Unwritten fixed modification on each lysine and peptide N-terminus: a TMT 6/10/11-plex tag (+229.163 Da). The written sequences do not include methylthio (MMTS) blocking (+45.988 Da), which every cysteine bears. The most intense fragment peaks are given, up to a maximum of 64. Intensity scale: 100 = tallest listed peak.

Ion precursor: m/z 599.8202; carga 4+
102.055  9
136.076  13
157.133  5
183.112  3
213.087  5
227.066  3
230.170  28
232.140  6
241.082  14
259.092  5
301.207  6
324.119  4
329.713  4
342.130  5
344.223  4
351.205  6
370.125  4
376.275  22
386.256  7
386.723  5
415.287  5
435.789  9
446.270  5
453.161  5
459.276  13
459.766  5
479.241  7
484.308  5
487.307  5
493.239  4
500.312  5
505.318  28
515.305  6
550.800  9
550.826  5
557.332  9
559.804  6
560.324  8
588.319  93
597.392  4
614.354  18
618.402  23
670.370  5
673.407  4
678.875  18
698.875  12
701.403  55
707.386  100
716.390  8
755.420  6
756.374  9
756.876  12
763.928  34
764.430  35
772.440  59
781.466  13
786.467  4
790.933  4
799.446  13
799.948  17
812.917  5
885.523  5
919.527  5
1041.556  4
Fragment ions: y2 +GR = 232.14, y11 2+ = 756.37, y12 2+ +L = 812.92, b1 +A = 301.21, b3 +SA = 459.28, b4 +E = 588.32, b5 +L = 701.40, b6 +A = 772.44, b7 +L = 885.52, y4-H3PO4 2+ = 329.71, y5-H3PO4 2+ = 386.26, y6-H3PO4 2+ = 435.79, y7-H3PO4 2+ = 500.31, y8-H3PO4 2+ = 557.33, y9-H3PO4 2+ = 614.35, y10-H3PO4 2+ = 678.88, y11-H3PO4 2+ = 707.39, y12-H3PO4 2+ = 763.93, y13-H3PO4 2+ = 799.45, a4 = 560.32, a5 = 673.41, Imm-E = 102.06, whole tag = 230.17, y11 2+ isotope = 756.88, y12-H3PO4 2+ isotope = 764.43, y13-H3PO4 2+ isotope = 799.95
Peptide call: ASAELALGENNEVLKS[Phospho]GR, 0.99
Elemental formula: C93[13C]8H173N26[15N]2O36P
Error: +0.1 ppm
Explained intensity: 68%
Bond coverage: 7 of 17
Protein: Aspartate aminotransferase, mitochondrial (Got2, P05202)
Protein positions: 108-125
Measured neutral mass: 2395.252 Da

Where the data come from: Material from Mus musculus was analysed. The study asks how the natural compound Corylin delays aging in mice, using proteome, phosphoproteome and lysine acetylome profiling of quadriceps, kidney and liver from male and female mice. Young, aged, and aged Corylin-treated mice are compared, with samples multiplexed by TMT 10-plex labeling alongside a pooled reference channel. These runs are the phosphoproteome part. Sample conditions: strain: C57BL/6J; material: quadriceps muscle; extract: TiO2 phosphopeptide enrichment (acetyl-lysine flow-through); sex: female; mixed groups: young, aged, aged + Corylin, pooled reference. Peptides were generated by digestion with trypsin. Measurements were performed with Orbitrap Fusion Lumos as the instrument.